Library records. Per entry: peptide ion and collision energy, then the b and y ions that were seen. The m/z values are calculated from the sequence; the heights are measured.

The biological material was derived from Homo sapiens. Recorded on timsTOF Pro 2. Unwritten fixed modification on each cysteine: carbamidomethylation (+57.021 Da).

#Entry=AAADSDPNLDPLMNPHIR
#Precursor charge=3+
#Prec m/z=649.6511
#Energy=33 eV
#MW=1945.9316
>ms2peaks
m/z 416.178 | rel 3892 | label b5
m/z 489.271 | rel 2625 | label y8²⁺
m/z 522.315 | rel 4299 | label y4
m/z 531.205 | rel 3665 | label b6
m/z 636.358 | rel 3665 | label y5
m/z 708.874 | rel 10000 | label y12²⁺
m/z 767.398 | rel 4661 | label y6
m/z 809.904 | rel 5835 | label y14²⁺
m/z 880.482 | rel 2307 | label y7
m/z 902.936 | rel 1177 | label y16²⁺
m/z 970.411 | rel 2852 | label b10
m/z 977.535 | rel 7061 | label y8
m/z 1092.562 | rel 5835 | label y9
m/z 1205.646 | rel 2578 | label y10

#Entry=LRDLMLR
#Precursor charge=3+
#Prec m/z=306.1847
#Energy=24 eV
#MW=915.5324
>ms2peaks
m/z 270.192 | rel 2659 | label b2
m/z 288.203 | rel 3220 | label y2
m/z 315.176 | rel 2847 | label b5²⁺
m/z 385.219 | rel 3484 | label b3
m/z 402.231 | rel 5542 | label y6²⁺
m/z 419.243 | rel 6216 | label y3
m/z 498.303 | rel 10000 | label b4
m/z 629.344 | rel 3071 | label b5
m/z 647.354 | rel 749 | label y5

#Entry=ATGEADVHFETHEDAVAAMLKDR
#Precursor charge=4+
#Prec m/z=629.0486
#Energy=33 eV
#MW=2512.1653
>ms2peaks
m/z 359.156 | rel 2971 | label b4
m/z 402.723 | rel 6416 | label y7²⁺
m/z 418.241 | rel 3916 | label y3
m/z 487.776 | rel 3821 | label y9²⁺
m/z 531.325 | rel 3491 | label y4
m/z 609.811 | rel 2783 | label y11²⁺
m/z 662.365 | rel 2170 | label y5
m/z 678.340 | rel 3538 | label y12²⁺
m/z 728.864 | rel 3491 | label y13²⁺
m/z 733.403 | rel 3301 | label y6
m/z 770.321 | rel 10000 | label b14²⁺
m/z 781.348 | rel 7168 | label b8
m/z 793.386 | rel 3962 | label y14²⁺
m/z 804.440 | rel 2830 | label y7
m/z 805.840 | rel 3491 | label b15²⁺
m/z 866.920 | rel 3159 | label y15²⁺
m/z 890.892 | rel 3633 | label b17²⁺
m/z 903.508 | rel 2783 | label y8
m/z 926.411 | rel 424 | label b18²⁺
m/z 935.449 | rel 3916 | label y16²⁺
m/z 974.545 | rel 4199 | label y9
m/z 1089.572 | rel 1650 | label y10
m/z 1158.506 | rel 2737 | label b11
m/z 1218.615 | rel 2217 | label y11

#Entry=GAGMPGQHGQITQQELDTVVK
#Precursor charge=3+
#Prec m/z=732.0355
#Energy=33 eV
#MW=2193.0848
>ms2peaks
m/z 317.128 | rel 9121 | label b4
m/z 414.181 | rel 3521 | label b5
m/z 446.297 | rel 2600 | label y4
m/z 461.203 | rel 3159 | label b10²⁺
m/z 466.258 | rel 3040 | label y8²⁺
m/z 517.745 | rel 3201 | label b11²⁺
m/z 530.288 | rel 4919 | label y9²⁺
m/z 561.324 | rel 3359 | label y5
m/z 568.269 | rel 4360 | label b12²⁺
m/z 580.812 | rel 4961 | label y10²⁺
m/z 632.299 | rel 3640 | label b13²⁺
m/z 637.354 | rel 2720 | label y11²⁺
m/z 674.408 | rel 6802 | label y6
m/z 696.328 | rel 5000 | label b14²⁺
m/z 736.320 | rel 1760 | label b8
m/z 760.849 | rel 3359 | label b15²⁺
m/z 793.341 | rel 2120 | label b9
m/z 798.423 | rel 4319 | label y14²⁺
m/z 803.451 | rel 3560 | label y7
m/z 874.905 | rel 7402 | label b17²⁺
m/z 890.963 | rel 2400 | label y16²⁺
m/z 921.400 | rel 4919 | label b10
m/z 925.429 | rel 2400 | label b18²⁺
m/z 931.509 | rel 5518 | label y8
m/z 939.489 | rel 10000 | label y17²⁺
m/z 1005.010 | rel 3000 | label y18²⁺
m/z 1024.497 | rel 4399 | label b20²⁺
m/z 1033.520 | rel 9199 | label y19²⁺
m/z 1034.484 | rel 1440 | label b11
m/z 1059.568 | rel 4280 | label y9
m/z 1135.531 | rel 3679 | label b12
m/z 1160.616 | rel 6318 | label y10
m/z 1263.590 | rel 2200 | label b13

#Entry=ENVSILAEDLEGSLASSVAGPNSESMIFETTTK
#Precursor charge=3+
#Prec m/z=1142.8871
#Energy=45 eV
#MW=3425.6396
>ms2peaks
m/z 343.161 | rel 3208 | label b3
m/z 450.256 | rel 4126 | label y4
m/z 543.277 | rel 4751 | label b5
m/z 579.298 | rel 875 | label y5
m/z 637.303 | rel 2417 | label y11²⁺
m/z 656.361 | rel 2333 | label b6
m/z 726.367 | rel 2291 | label y6
m/z 727.398 | rel 1708 | label b7
m/z 742.851 | rel 9419 | label y13²⁺
m/z 771.361 | rel 10000 | label y14²⁺
m/z 806.880 | rel 3875 | label y15²⁺
m/z 839.451 | rel 2708 | label y7
m/z 856.414 | rel 2250 | label y16²⁺
m/z 856.441 | rel 1750 | label b8
m/z 899.930 | rel 3125 | label y17²⁺
m/z 943.446 | rel 2917 | label y18²⁺
m/z 970.491 | rel 1500 | label y8
m/z 971.468 | rel 1958 | label b9
m/z 978.965 | rel 2876 | label y19²⁺
m/z 1057.523 | rel 4417 | label y9
m/z 1079.023 | rel 1875 | label y21²⁺
m/z 1084.552 | rel 2542 | label b10
m/z 1107.533 | rel 6875 | label y22²⁺
m/z 1172.055 | rel 833 | label y23²⁺
m/z 1186.566 | rel 3000 | label y10
m/z 1213.595 | rel 1542 | label b11
m/z 1228.597 | rel 3667 | label y24²⁺
m/z 1350.631 | rel 2500 | label y26²⁺
m/z 1357.648 | rel 1833 | label b13
m/z 1386.150 | rel 1459 | label y27²⁺
m/z 1442.692 | rel 2917 | label y28²⁺
m/z 1484.694 | rel 1625 | label y13
m/z 1541.715 | rel 3833 | label y14
m/z 1541.769 | rel 417 | label b15
m/z 1542.750 | rel 375 | label y30²⁺
m/z 1612.752 | rel 1625 | label y15
m/z 1628.801 | rel 1166 | label b16